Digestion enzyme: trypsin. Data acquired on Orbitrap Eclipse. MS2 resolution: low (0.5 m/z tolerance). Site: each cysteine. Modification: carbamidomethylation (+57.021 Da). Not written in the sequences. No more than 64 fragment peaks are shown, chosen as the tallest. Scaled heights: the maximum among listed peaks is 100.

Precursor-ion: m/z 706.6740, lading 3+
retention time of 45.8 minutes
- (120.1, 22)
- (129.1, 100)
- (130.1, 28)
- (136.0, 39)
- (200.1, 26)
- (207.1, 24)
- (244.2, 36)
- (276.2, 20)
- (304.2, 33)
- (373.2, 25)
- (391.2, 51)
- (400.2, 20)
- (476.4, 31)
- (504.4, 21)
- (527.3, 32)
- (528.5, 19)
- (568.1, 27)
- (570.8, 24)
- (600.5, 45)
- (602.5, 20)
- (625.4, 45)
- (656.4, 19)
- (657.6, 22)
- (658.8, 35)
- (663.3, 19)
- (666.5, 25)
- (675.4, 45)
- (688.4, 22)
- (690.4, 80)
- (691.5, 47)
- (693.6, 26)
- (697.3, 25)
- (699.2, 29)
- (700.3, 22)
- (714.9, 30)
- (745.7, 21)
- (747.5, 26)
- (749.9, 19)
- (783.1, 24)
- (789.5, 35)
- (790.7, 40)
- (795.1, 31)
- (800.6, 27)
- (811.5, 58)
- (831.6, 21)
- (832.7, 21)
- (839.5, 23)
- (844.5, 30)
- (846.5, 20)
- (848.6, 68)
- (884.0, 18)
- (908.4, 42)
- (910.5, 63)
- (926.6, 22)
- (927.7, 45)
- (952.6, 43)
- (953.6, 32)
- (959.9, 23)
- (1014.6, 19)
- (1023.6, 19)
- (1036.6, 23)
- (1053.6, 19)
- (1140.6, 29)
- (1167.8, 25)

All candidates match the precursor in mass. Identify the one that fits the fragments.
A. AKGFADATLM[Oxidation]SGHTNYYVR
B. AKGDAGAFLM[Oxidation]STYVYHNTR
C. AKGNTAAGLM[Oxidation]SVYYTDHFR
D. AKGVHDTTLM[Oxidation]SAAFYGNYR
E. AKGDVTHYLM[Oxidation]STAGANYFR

B

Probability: 0.99
Assignments:
120.1 Imm-F
129.1 b3²⁺
136.0 Imm-Y
200.1 b2
276.2 y2
373.2 y3-NH3
527.3 y4
570.8 y9²⁺
656.4 b13-H2O²⁺
690.4 y5
691.5 y5 M+1
714.9 b14²⁺
789.5 y6
831.6 b9
952.6 y7
953.6 y7 M+1
959.9 y17²⁺
1036.6 y8-NH3
1053.6 y8
1140.6 y9